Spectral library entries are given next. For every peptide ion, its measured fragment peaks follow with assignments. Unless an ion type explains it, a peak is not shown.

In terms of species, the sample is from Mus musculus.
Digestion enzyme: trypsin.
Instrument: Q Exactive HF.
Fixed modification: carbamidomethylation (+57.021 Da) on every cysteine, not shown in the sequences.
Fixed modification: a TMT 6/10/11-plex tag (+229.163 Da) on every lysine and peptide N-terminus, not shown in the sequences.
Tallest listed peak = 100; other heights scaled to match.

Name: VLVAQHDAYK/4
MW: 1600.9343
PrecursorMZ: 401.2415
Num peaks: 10
136.076 19 Imm-Y
230.170 100 cleaved tag
301.244 15 a1
329.239 38 b1
376.276 73 y1
442.323 32 b2
539.338 7 y2
541.391 5 b3
610.376 9 y3
725.404 11 y4
How sure: 99%

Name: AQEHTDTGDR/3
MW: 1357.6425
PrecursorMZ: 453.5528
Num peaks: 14
158.093 28 y1-NH3
175.119 87 y1
230.170 100 cleaved tag
273.212 52 a1
301.207 55 b1
348.188 7 b4++
401.271 20 a2
429.266 70 b2
431.189 12 y4-NH3
448.215 76 y4
530.314 62 a3
558.309 72 b3
563.242 15 y5
664.290 22 y6
How sure: 99%

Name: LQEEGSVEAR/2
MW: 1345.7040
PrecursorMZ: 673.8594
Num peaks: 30
157.109 3 y1-H2O
158.093 23 y1-NH3
175.119 49 y1
187.108 4 internal SV
229.130 11 y2-NH3
230.170 100 cleaved tag
246.156 58 y2
258.108 4 internal QE
315.259 18 a1
343.254 22 b1
375.199 4 y3
443.318 4 a2
471.313 19 b2
572.360 6 a3
600.355 15 b3
618.321 19 y6
701.403 6 a4
729.398 13 b4
747.363 10 y7
786.420 13 b5
845.457 12 a6
855.440 12 b6-H2O
873.451 28 b6
876.405 5 y8
944.524 4 a7
954.506 4 b7-H2O
972.521 7 b7
987.438 5 y9-NH3
1004.465 9 y9
1101.562 7 b8
How sure: 99%